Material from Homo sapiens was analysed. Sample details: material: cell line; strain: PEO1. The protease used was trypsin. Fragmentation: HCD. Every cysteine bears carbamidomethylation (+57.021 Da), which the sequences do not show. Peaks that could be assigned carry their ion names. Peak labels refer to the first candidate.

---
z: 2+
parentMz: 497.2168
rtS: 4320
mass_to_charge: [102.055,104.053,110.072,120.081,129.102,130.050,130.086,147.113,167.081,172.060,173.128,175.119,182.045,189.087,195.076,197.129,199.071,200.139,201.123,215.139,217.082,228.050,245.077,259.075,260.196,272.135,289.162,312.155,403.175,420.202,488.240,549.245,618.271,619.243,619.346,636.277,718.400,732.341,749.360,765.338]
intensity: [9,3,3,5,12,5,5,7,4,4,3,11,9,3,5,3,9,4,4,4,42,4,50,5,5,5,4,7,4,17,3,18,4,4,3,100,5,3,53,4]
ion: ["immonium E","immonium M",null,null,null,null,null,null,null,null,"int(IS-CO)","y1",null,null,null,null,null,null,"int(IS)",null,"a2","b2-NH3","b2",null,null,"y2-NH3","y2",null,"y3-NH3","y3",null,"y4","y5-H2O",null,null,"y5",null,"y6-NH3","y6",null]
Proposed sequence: N(deam)EISEMNR, 0.99
Mods: deamidation on N1 | Molecular formula: C38H64N12O17S | Precursor error: -4.3 ppm | Share of listed intensity explained: 74% | Bonds covered: 6 of 7 | Protein: Keratin, type II cytoskeletal 7 (KRT7, P08729) | Protein positions: 306-313 | Protein's organism: Homo sapiens | Stretches of unproven order: N1-E2